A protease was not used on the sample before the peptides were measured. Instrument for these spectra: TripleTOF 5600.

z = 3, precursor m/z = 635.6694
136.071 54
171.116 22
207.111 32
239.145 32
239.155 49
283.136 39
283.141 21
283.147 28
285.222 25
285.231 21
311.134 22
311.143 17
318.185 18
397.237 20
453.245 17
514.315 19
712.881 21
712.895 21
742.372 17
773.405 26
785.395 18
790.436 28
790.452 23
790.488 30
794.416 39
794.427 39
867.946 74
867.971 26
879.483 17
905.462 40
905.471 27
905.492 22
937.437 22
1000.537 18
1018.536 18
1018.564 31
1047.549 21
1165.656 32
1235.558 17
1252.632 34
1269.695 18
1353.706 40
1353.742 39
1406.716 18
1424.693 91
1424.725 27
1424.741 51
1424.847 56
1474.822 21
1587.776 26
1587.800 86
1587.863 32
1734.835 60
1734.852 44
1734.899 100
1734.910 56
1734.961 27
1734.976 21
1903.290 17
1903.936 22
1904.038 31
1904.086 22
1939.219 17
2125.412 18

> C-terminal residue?
It is lysine (K).

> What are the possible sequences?
GIFYATSFLDLYRNPK
Match probability: 99%

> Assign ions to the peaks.
171.116 = b2 | 318.185 = b3 | 453.245 = y7^2 | 514.315 = y4 | 712.881 = y12^2 | 773.405 = y6-NH3 | 785.395 = y13-H2O^2 | 790.452 = y6 | 794.416 = y13^2 | 867.946 = y14^2 | 905.492 = y7 | 1000.537 = b9 | 1018.564 = y8 | 1165.656 = y9 | 1252.632 = y10 | 1353.706 = y11 | 1406.716 = y12-H2O | 1424.741 = y12 | 1587.800 = y13 | 1734.899 = y14

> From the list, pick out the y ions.
y4, y6, y7, y8, y9, y10, y11, y12, y13 and y14.

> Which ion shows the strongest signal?
You are looking at y14 at m/z 1734.899, which corresponds to the last 14 residues (FYATSFLDLYRNPK), charge 1+.

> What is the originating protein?
Sortilin-related receptor (SORL1, Q92673), residues 1871 to 1886.